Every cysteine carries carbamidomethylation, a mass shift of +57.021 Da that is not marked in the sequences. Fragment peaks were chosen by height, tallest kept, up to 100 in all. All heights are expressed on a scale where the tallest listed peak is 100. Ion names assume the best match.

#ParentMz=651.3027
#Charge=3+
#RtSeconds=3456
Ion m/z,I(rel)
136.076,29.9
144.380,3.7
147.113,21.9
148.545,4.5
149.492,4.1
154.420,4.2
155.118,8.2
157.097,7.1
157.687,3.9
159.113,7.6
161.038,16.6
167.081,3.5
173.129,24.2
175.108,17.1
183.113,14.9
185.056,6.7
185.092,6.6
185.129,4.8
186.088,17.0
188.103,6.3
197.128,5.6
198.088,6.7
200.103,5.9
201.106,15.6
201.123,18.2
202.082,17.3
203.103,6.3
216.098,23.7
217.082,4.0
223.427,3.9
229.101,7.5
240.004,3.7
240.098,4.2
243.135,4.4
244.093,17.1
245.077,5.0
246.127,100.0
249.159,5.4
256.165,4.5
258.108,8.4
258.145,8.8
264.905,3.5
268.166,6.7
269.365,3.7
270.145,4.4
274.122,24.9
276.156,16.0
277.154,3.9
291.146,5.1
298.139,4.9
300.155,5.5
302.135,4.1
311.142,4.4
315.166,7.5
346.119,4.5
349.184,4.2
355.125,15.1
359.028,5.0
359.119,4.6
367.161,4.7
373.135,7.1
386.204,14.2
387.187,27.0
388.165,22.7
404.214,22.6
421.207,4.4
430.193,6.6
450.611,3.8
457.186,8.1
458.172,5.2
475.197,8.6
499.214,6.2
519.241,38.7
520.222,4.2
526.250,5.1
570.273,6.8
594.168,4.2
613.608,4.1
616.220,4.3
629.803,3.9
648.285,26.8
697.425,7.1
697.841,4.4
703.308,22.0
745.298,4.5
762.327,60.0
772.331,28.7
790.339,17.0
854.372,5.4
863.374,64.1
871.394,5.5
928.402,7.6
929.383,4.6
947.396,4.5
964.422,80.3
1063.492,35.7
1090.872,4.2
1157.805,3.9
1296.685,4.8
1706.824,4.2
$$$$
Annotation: 147.113 = y1, 276.156 = y2, 404.214 = y3, 519.241 = y4, 648.285 = y5, 762.327 = y6, 863.374 = y7, 964.422 = y8, 1063.492 = y9, 274.122 = b2, 388.165 = b3, 475.197 = b4, 703.308 = b6, 790.339 = b7, 258.145 = y2-H2O, 386.204 = y3-H2O, 387.187 = y3-NH3, 745.298 = y6-NH3, 947.396 = y8-NH3, 457.186 = b4-H2O, 458.172 = b4-NH3, 570.273 = b5-H2O, 772.331 = b7-H2O, 871.394 = b8-H2O, 246.127 = a2, 173.129 = internal-SL-CO, 175.108 = internal-TT-CO, 183.113 = internal-SL-H2O, 185.092 = internal-TT-H2O, 188.103 = internal-TN-CO, 198.088 = internal-TN-H2O, 201.123 = internal-SL, 202.082 = internal-NS, 203.103 = internal-TT, 216.098 = internal-TN, 217.082 = internal-ED-CO, 240.098 = internal-QE-H2O, 244.093 = internal-NE, 245.077 = internal-ED, 258.108 = internal-QE, 302.135 = internal-DSV, 315.166 = internal-INS, 355.125 = internal-EDQ-H2O, 359.119 = internal-NED, 373.135 = internal-EDQ, 430.193 = internal-NSLD
Candidate: CINSLDSVVTTNEDQEK (0.99)
Calculated monoisotopic mass: 1950.8841 Da
Share of listed intensity explained: 73%
Cleavages seen: 14 of 16
Measured neutral mass: 1950.886 Da
Residues whose order the peaks leave open: C1-I2, L5-D6

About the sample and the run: Protein digestion was performed with trypsin. Spectra were acquired on Q Exactive.